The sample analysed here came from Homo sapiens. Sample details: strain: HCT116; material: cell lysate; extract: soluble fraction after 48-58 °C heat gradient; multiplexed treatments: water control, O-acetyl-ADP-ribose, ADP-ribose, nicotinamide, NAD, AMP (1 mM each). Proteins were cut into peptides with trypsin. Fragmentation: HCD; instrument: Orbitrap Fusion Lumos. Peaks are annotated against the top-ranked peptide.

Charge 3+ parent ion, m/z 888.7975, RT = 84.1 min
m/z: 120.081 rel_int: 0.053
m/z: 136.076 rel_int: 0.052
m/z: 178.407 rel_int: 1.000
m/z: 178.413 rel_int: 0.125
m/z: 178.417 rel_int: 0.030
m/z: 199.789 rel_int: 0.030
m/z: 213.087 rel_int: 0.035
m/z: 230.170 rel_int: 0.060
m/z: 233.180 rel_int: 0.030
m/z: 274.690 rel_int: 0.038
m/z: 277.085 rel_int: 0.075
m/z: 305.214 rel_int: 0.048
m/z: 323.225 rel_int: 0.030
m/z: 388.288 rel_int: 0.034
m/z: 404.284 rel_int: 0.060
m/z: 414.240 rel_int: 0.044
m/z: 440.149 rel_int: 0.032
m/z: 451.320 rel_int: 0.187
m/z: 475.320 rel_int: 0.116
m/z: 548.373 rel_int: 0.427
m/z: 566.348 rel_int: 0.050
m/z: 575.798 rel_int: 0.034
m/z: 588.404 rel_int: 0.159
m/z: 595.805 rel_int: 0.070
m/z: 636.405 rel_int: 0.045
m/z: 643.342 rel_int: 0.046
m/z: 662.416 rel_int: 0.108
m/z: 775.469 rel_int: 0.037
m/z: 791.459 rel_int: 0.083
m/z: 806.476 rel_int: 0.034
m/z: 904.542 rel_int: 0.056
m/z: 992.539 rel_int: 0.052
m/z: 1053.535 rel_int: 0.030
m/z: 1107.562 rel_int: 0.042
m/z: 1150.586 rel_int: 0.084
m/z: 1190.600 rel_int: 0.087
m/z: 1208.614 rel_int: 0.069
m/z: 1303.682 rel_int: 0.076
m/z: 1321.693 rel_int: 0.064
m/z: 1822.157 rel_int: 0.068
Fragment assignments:
y1	451.32
y2	548.37
y2 2+	274.69
y3	662.42
y4	791.46
y5	904.54
b2	475.32
b3	588.40
b4	806.48
b6	992.54
b7	1107.56
b8	1208.61
b9	1321.69
b8-H2O	1190.60
b9-H2O	1303.68
int(M[Oxidation]E)	277.09
int(M[Oxidation]EY)	440.15
imm. Y	136.08
intact tag	305.21
Suggested sequence: [TMTpro]-GIIW[Dioxidation]GEDTLM[Oxidation]EYLENPK[TMTpro] - 90%
Modifications: a TMTpro tag on the N-terminus, dioxidation on W4, oxidation on M10 and a TMTpro tag on K17
Calculated mass: 2663.3650 Da
Bonds covered: 12 of 16
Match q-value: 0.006
Precursor neutral mass: 2663.371 Da